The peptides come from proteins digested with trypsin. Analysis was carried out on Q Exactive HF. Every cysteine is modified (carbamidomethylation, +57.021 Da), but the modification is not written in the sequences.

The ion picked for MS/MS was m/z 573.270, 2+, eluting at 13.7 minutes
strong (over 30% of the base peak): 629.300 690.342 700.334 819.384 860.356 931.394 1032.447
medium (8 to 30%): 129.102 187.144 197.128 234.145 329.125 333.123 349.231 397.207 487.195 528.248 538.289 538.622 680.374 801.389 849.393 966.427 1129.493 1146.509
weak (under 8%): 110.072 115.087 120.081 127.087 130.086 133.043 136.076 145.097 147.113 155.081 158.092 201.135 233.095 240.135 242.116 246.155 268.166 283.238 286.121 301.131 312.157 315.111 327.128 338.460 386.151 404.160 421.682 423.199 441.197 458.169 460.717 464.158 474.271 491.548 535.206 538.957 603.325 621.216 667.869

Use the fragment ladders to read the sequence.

A precursor at m/z 573.270 with charge 2+ means a neutral mass of 1144.525 Da.

y series, C-terminal residue first, counted from water plus a proton (19.018):
y1 147.113: +128.095 = K
y2 234.145: +87.032 = S
y3 397.207: +163.062 = Y
y4 528.248: +131.041 = M
y5 629.300: +101.052 = T
y6 700.334: +71.034 = A
y7 860.356: +160.022 = C(+57.02)
y8 931.394: +71.038 = A
y9 1032.447: +101.053 = T
Going from the last y ion to the whole peptide (MH+): 113.09 = L/I

For the matched peptide, ITACATMYSK, the calculated mass is 1144.526 Da. The ladders do not distinguish L from I.

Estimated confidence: very high, 99%
Fragment ions: 129.102: y(1)-H2O | 130.086: y(1)-NH3 | 133.043: imm C(cam) | 136.076: imm Y | 147.113: y(1) | 187.144: a(2) | 197.128: b(2)-H2O | 233.095: int(TM) | 234.145: y(2) | 268.166: b(3)-H2O | 315.111: int(TAC-H2O) | 333.123: int(TAC) | 397.207: y(3) | 404.160: int(TACA) | 421.682: y(7)-H2O++ | 528.248: y(4) | 629.300: y(5) | 700.334: y(6) | 860.356: y(7) | 931.394: y(8) | 1032.447: y(9)